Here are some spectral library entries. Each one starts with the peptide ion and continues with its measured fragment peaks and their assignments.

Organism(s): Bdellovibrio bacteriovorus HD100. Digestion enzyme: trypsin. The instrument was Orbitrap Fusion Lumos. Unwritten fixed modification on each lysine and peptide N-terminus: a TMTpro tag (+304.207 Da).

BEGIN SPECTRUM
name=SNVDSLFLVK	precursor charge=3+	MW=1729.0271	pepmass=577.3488
│ mz │ Relative │ annotation │
│ 120.08 │ 46 │ imm. F │
│ 203.07 │ 2 │ internal-DS │
│ 226.82 │ 13 │  │
│ 230.17 │ 7 │  │
│ 233.16 │ 10 │ internal-LF-28 │
│ 261.16 │ 6 │ internal-LF │
│ 271.67 │ 1 │  │
│ 280.67 │ 5 │  │
│ 289.18 │ 3 │  │
│ 303.18 │ 13 │  │
│ 305.21 │ 6 │ cleaved tag │
│ 360.69 │ 9 │  │
│ 386.69 │ 3 │  │
│ 388.29 │ 4 │  │
│ 392.25 │ 7 │ b1 │
│ 395.21 │ 11 │  │
│ 404.21 │ 13 │  │
│ 437.75 │ 3 │  │
│ 450.32 │ 2 │  │
│ 451.32 │ 100 │ y1 │
│ 451.75 │ 7 │  │
│ 488.28 │ 2 │ b2-18 │
│ 506.29 │ 43 │ b2 │
│ 549.38 │ 2 │  │
│ 550.39 │ 93 │ y2 │
│ 605.36 │ 22 │ b3 │
│ 663.47 │ 34 │ y3 │
│ 720.38 │ 34 │ b4 │
│ 745.27 │ 1 │  │
│ 779.42 │ 5 │ a5 │
│ 789.40 │ 61 │ b5-18 │
│ 807.41 │ 73 │ b5 │
│ 810.54 │ 13 │ y4 │
│ 874.49 │ 2 │  │
│ 892.50 │ 11 │ a6 │
│ 902.49 │ 11 │ b6-18 │
│ 920.50 │ 48 │ b6 │
│ 1039.57 │ 2 │ a7 │
│ 1040.57 │ 2 │ a7 13C │
│ 1067.57 │ 11 │ b7 │
END SPECTRUM
Confidence: firm

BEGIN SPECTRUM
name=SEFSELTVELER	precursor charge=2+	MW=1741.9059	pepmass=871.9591
│ mz │ Relative │ annotation │
│ 226.82 │ 100 │  │
│ 226.83 │ 18 │  │
│ 230.17 │ 8 │  │
│ 315.19 │ 15 │  │
│ 323.22 │ 9 │  │
│ 329.18 │ 14 │  │
│ 345.46 │ 5 │  │
│ 345.87 │ 6 │  │
│ 392.25 │ 10 │ b1 │
│ 417.24 │ 16 │ y3 │
│ 433.27 │ 6 │  │
│ 451.32 │ 7 │  │
│ 521.29 │ 11 │ b2 │
│ 540.78 │ 13 │  │
│ 548.37 │ 16 │  │
│ 668.36 │ 9 │ b3 │
│ 740.39 │ 6 │  │
│ 755.39 │ 8 │ b4 │
│ 849.94 │ 8 │  │
│ 859.49 │ 20 │ y7 │
│ 862.95 │ 12 │ precursor-18(2+) │
│ 884.43 │ 28 │ b5 │
│ 908.46 │ 7 │  │
│ 989.13 │ 6 │  │
│ 997.51 │ 7 │ b6 │
│ 1075.56 │ 15 │ y9 │
│ 1080.55 │ 11 │ b7-18 │
│ 1081.81 │ 7 │  │
│ 1098.56 │ 10 │ b7 │
│ 1179.62 │ 9 │ b8-18 │
│ 1222.63 │ 10 │ y10 │
│ 1351.67 │ 12 │ y11 │
│ 1438.70 │ 8 │  │
│ 1564.74 │ 14 │  │
│ 1570.77 │ 15 │  │
│ 1581.77 │ 85 │  │
│ 1584.80 │ 33 │  │
│ 1585.80 │ 39 │  │
│ 1587.80 │ 97 │  │
│ 1616.78 │ 7 │  │
END SPECTRUM
Confidence: firm

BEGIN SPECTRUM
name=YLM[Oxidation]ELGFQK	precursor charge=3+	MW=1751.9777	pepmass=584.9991
│ mz │ Relative │ annotation │
│ 120.08 │ 57 │ imm. F │
│ 226.82 │ 100 │  │
│ 226.83 │ 23 │  │
│ 230.17 │ 12 │  │
│ 281.19 │ 12 │  │
│ 281.68 │ 13 │ y2-17(2+) │
│ 305.21 │ 11 │ cleaved tag │
│ 323.23 │ 10 │  │
│ 364.70 │ 20 │  │
│ 397.23 │ 12 │  │
│ 418.30 │ 9 │  │
│ 430.76 │ 17 │  │
│ 440.28 │ 10 │ a1 │
│ 450.32 │ 8 │  │
│ 451.32 │ 86 │ y1 │
│ 468.28 │ 42 │ b1 │
│ 477.14 │ 10 │  │
│ 517.37 │ 13 │  │
│ 548.37 │ 11 │  │
│ 562.35 │ 26 │ y2-17 │
│ 579.38 │ 33 │ y2 │
│ 580.36 │ 13 │  │
│ 581.36 │ 67 │ b2 │
│ 581.56 │ 8 │  │
│ 616.44 │ 9 │  │
│ 633.39 │ 17 │  │
│ 664.40 │ 12 │ b3-64 │
│ 728.40 │ 29 │ b3 │
│ 745.57 │ 10 │  │
│ 780.46 │ 9 │  │
│ 781.47 │ 9 │  │
│ 783.46 │ 38 │ y4 │
│ 793.44 │ 23 │ b4-64 │
│ 824.48 │ 9 │  │
│ 857.44 │ 55 │ b4 │
│ 906.53 │ 9 │  │
│ 1027.54 │ 14 │ b6 │
│ 1155.93 │ 9 │  │
│ 1447.31 │ 8 │  │
│ 1483.30 │ 9 │  │
END SPECTRUM
Confidence: firm